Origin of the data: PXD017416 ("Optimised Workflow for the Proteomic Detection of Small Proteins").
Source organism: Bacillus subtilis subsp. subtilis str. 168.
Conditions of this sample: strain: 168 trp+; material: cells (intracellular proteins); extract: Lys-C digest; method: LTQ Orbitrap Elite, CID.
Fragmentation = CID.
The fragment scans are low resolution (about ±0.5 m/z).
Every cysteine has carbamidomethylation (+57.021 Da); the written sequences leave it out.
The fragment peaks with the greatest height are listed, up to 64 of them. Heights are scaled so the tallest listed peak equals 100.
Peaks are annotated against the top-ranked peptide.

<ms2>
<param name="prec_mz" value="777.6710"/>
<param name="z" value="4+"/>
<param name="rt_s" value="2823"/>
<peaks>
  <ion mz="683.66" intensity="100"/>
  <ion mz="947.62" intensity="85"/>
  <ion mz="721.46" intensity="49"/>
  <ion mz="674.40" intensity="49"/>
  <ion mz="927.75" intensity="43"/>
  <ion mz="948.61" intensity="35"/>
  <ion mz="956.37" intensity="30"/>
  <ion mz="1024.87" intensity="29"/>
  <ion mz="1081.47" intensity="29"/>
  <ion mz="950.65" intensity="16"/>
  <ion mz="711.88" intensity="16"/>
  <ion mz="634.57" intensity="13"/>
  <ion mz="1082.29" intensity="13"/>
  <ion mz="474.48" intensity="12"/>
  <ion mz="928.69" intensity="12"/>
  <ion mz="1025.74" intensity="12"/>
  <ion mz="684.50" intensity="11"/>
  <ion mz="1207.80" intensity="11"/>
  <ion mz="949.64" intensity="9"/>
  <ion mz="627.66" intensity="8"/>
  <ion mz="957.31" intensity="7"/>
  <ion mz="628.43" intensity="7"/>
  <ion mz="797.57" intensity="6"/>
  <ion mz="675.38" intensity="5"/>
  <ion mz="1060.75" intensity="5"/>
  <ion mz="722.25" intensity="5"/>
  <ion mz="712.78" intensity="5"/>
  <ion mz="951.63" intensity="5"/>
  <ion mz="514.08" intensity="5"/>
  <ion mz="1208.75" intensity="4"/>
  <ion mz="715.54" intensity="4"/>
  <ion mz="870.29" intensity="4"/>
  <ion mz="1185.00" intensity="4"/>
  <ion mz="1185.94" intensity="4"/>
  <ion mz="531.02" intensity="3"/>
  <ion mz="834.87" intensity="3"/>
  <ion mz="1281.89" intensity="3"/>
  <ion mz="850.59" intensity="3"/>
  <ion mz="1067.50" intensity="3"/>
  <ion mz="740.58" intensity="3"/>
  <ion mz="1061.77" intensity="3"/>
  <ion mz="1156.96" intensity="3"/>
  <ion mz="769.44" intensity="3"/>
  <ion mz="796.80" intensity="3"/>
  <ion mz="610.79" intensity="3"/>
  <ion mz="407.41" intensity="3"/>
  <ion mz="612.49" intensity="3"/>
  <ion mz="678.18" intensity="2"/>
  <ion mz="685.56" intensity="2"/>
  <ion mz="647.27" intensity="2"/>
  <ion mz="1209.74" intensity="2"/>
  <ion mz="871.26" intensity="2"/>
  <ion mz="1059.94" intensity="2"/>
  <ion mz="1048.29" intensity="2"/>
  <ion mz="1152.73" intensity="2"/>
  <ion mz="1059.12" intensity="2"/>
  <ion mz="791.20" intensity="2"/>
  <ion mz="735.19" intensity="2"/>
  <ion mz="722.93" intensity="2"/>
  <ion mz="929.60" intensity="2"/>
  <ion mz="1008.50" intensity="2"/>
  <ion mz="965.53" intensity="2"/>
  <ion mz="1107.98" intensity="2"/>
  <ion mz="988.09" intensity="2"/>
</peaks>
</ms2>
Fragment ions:
- y_6, 721.46
- y_7, 850.59
- y_8, 947.62
- y_8++, 474.48
- y_9, 1060.75
- y_16+++, 634.57
- b_7, 740.58
- b_8, 797.57
- b_12, 1207.80
- b_16++, 870.29
- b_17++, 927.75
- b_18++, 956.37
- b_19++, 1024.87
- b_19+++, 683.66
- b_20++, 1081.47
- b_26+++, 950.65
- y_8 13C, 948.61
- y_9 13C, 1061.77
- b_12 13C, 1208.75
Best candidate: GRVSQVLGPVVDVRFEDGHLPEIYNAIK (high)
Elemental formula: C140H223N39O41
Precursor mass error: -0.5 ppm
Share of listed intensity explained: 66%
Organism: Bacillus subtilis
Measured neutral mass: 3106.655 Da
Order not fixed by the main ion series: G1-L7, P9-D12, V13-E16, I23-A26, I27-K28